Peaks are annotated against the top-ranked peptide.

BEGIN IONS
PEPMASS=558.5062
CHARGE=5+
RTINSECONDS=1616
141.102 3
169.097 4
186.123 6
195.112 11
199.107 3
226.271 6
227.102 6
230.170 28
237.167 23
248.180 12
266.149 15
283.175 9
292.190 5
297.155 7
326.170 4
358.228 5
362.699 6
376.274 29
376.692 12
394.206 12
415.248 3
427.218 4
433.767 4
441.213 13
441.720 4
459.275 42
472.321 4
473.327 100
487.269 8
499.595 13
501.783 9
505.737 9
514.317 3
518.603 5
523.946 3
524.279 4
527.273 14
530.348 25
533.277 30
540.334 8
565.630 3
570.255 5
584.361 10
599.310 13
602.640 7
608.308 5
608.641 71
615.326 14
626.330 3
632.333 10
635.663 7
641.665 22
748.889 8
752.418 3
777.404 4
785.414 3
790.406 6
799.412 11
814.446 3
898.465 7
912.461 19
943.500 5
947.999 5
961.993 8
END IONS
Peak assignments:
  376.274 y1
  473.327 y2
  237.167 y2^2
  433.767 y6^2
  358.228 b1
  487.269 b2
  615.326 b3
  376.692 b4^2
  505.737 b6^2
  570.255 b7^2
  748.889 b8^2
  499.595 b8^3
  799.412 b9^2
  533.277 b9^3
  565.630 b10^3
  912.461 b11^2
  608.641 b11^3
  961.993 b12^2
  641.665 b12^3
  584.361 y3-17
  790.406 b9-18^2
  459.275 a2
  141.102 internal-PA-28
  169.097 internal-PA
  195.112 internal-PP
  199.107 internal-TP
  227.102 internal-PE
  266.149 internal-PPA
  297.155 internal-PAQ
  326.170 internal-PEV
  394.206 internal-PPAQ
  427.218 internal-TPEV
  230.170 tag ion
Best hit: [TMT6plex]-QEQHEEEK[TMT6plex]TPEVPPAQPK[TMT6plex]
Estimated probability: 99%
Other candidates: n/a
Intensity explained: 72%
Backbone bonds with an ion: 13 of 17
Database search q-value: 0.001
Protein match: Protein PRRC2C (PRRC2C, Q9Y520)
Organism: Homo sapiens
Measured neutral mass: 2787.495 Da
Stretches of unproven order: P13-Q16

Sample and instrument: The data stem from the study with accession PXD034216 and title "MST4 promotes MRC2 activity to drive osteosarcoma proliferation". Species: Homo sapiens. Recorded for this sample: strain: SaOS-2; material: osteosarcoma cells; tmt mix: MST4 overexpression and empty vector control, three replicates each. The protease used was trypsin. MS2 spectra: HCD, acquired on Orbitrap Fusion.